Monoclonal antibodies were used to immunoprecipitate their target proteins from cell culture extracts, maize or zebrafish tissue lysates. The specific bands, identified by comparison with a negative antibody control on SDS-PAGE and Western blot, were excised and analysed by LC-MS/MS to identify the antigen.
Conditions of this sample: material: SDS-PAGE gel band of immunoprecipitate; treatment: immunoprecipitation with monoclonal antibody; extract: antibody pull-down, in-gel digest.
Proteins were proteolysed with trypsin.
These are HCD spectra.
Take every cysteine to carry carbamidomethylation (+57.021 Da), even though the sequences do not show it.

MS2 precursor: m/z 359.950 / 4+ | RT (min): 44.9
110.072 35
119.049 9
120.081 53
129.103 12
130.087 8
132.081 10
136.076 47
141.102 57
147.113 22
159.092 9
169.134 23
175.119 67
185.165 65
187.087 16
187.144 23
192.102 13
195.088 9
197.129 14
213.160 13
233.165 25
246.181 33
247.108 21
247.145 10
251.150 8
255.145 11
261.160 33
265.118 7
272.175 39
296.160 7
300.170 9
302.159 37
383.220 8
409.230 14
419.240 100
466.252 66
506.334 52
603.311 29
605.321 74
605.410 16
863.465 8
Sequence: YTLPVFLHGPHR (confidence 0.98)
Modifications: none
Theoretical neutral mass: 1435.7725 Da
Backbone bonds with an ion: 6 of 11
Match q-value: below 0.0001
Taxon: Homo sapiens
Order not fixed by the main ion series: Y1-T2, L3-V5, F6-L7, P10-H11
Peak assignments: y1 (175.119), y4 (466.252), immonium F (120.081), immonium Y (136.076), y5(2+) (302.159), immonium H (110.072), y5 (603.311), b2-H2O (247.108), y3 (409.230), y7 (863.465), b2 (265.118)